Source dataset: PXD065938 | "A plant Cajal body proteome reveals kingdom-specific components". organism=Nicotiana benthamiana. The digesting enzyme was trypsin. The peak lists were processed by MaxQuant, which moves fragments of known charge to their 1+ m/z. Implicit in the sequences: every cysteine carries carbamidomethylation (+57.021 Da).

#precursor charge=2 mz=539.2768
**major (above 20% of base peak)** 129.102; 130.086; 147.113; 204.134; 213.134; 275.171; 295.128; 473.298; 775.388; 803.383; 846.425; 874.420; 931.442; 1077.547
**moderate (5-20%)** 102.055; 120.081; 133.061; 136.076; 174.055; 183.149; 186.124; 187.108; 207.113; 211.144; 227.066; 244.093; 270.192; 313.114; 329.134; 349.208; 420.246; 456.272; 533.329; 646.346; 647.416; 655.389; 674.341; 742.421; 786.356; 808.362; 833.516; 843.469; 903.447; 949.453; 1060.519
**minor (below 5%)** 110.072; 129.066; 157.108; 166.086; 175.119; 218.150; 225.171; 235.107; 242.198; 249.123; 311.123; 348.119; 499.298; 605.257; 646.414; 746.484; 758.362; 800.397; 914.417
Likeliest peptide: RIWW[Dioxidation]EAGK
Confidence in the match: fairly confident
Molecular formula: C50H72N14O13; Precursor mass error: -1.2 ppm; Intensity explained: 63%; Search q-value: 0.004; Observed mass: 1076.539 Da; Order not shown by the fragments: R1-I2
Annotated peaks: immonium E at 102.055; y1-18 at 129.102; y1-17 at 130.086; y1 at 147.113; y2-18 at 186.124; y2-17 at 187.108; y2 at 204.134; a2 at 242.198; b2 at 270.192; y3 at 275.171; b3 at 456.272; y5-17 at 605.257; a4 at 646.346; b4 at 674.341; a5 at 775.388; b5-17 at 786.356; b5 at 803.383; y6 at 808.362; a6 at 846.425; b6 at 874.420; a7 at 903.447; b7-17 at 914.417; b7 at 931.442; precursor at 1077.547